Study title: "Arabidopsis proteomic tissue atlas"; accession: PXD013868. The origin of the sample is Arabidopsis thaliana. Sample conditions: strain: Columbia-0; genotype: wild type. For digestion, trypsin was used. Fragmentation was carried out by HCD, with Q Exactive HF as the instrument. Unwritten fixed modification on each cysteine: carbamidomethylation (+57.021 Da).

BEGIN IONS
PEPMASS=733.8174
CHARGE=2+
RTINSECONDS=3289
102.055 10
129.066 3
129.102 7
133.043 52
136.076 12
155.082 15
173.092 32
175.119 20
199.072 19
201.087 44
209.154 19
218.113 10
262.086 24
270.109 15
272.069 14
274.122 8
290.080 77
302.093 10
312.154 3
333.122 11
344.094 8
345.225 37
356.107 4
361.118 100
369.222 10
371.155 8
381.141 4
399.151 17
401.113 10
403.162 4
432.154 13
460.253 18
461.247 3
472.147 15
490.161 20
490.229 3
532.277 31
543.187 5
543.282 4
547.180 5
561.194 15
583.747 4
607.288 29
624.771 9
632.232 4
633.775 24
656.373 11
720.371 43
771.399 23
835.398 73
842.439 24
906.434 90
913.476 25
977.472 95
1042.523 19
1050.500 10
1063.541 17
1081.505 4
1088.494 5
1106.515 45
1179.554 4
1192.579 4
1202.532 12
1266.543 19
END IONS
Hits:
1. AECEAADLM[Oxidation]DGLR, 0.99
Monoisotopic mass: 1465.6177 Da
Explained intensity: 78%
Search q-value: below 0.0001
Measured neutral mass: 1465.620 Da
Fragment ions:
102.055,imm E
133.043,imm C(cam)
173.092,a2
175.119,y1
201.087,b2
262.086,internal EC-CO
272.069,internal EC-H2O
290.080,internal EC
333.122,a3
345.225,y3
361.118,b3
432.154,internal CEAA
460.253,y4
472.147,b4-H2O
490.161,b4
543.187,b5-H2O
561.194,b5
607.288,y5
624.771,y11-H2O 2+
632.232,b6
633.775,y11 2+
656.373,y6-CH4SO
720.371,y6
771.399,y7-CH4SO
835.398,y7
842.439,y8-CH4SO
906.434,y8
913.476,y9-CH4SO
977.472,y9
1042.523,y10-CH4SO
1088.494,y10-H2O
1106.515,y10
1266.543,y11